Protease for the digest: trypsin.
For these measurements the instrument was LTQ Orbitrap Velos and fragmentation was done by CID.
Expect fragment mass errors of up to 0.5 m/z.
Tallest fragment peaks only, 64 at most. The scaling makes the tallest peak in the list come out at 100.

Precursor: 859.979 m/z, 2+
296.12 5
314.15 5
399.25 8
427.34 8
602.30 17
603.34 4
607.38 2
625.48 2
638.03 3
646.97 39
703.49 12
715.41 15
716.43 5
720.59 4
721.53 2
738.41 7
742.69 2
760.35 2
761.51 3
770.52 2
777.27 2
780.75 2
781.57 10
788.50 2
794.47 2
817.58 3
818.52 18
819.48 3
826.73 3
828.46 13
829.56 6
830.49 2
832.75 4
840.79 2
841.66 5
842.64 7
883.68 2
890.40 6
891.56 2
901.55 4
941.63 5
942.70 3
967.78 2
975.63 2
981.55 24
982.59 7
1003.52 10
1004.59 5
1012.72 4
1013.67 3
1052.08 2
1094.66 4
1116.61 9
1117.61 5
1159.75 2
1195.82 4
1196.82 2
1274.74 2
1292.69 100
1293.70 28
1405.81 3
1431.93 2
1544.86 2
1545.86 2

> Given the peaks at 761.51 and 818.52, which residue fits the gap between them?
The gap comes to 57.01. The residue that fits is glycine (G), residue mass 57.02.

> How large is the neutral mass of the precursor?
Using (m/z − 1.00728) × 2, the mass is 1717.943 Da.

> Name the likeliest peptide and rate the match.
1. ISIIPTLYGENMVIR: firm, 99%

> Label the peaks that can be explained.
296.12: b3-18
314.15: b3
399.25: a4
427.34: b4
607.38: b6-18
625.48: b6
646.97: y11(2+)
703.49: y12(2+)
720.59: b7-18
738.41: b7
761.51: y6
794.47: y14-18(2+)
818.52: y7
819.48: y7 iso1
901.55: b8
981.55: y8
982.59: y8 iso1
1094.66: y9
1274.74: y11-18
1292.69: y11
1293.70: y11 iso1
1405.81: y12
1544.86: b14
1545.86: b14 iso1

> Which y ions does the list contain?
y6, y7, y8, y9, y11 and y12.

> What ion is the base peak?
The signal at m/z 1292.69 corresponds to y11, namely the last 11 residues (PTLYGENMVIR), charge 1+.

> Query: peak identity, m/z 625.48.
What appears at m/z 625.48 is b6, namely the first 6 residues (ISIIPT), charge 1+.